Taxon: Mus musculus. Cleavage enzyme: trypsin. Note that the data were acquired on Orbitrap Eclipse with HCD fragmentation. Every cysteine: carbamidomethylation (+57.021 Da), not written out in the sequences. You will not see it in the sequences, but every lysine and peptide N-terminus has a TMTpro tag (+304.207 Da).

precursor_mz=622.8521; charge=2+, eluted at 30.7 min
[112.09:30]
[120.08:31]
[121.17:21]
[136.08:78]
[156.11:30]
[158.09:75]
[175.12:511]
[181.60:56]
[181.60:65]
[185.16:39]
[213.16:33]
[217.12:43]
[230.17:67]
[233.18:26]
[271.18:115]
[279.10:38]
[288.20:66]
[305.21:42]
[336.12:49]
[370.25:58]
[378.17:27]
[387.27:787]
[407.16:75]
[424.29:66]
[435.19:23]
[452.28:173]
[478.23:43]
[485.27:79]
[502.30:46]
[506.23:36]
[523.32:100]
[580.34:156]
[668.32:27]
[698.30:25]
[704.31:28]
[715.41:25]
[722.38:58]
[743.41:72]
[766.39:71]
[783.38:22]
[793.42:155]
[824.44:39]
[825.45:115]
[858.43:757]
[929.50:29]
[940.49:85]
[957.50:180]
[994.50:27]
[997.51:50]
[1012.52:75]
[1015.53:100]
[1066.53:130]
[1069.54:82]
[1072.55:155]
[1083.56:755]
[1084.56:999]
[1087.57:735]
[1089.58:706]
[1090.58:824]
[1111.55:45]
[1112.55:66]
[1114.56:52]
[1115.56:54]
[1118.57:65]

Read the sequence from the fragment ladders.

With m/z 622.8521 and charge 2+, the precursor has a neutral mass of 1243.690 Da.

The y series goes from the C-terminus, and its starting value is water plus a proton (19.018):
y1 175.12: +156.10 = R
y2 288.20: +113.08 = L/I
y3 387.27: +99.07 = V
y4 502.30: +115.03 = D
y6 722.38: +220.08 = a gap, perhaps G + Y
y7 793.42: +71.04 = A
Subtract the last y ion from the whole peptide (MH+): 451.28 = F with the terminal +304.21

b-ion ladder, read starting at the N-terminus, from a single proton (1.007):
b1 452.28: +451.27 = F with the terminal +304.21
b2 523.32: +71.04 = A
b3 580.34: +57.02 = G
b4 743.41: +163.07 = Y
b5 858.43: +115.02 = D
b6 957.50: +99.07 = V
From the last b ion to the whole peptide (MH+, less water): 269.19 = a gap, perhaps L/I + R

The peptide comes out as FAGYDVLR, calculated mass 1243.689 Da. The mass differences alone cannot distinguish L from I.

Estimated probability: 0.99
Identified fragments: 112.09: imm. R-NH3, 120.08: imm. F, 136.08: imm. Y, 158.09: y1-NH3, 175.12: y1, 271.18: y2-NH3, 288.20: y2, 305.21: cleaved tag, 336.12: internal GYD, 370.25: y3-NH3, 378.17: internal YDV, 387.27: y3, 407.16: internal AGYD, 424.29: a1, 435.19: internal GYDV, 452.28: b1, 485.27: y4-NH3, 502.30: y4, 523.32: b2, 580.34: b3, 715.41: a4, 722.38: y6, 743.41: b4, 793.42: y7, 858.43: b5, 929.50: a6, 957.50: b6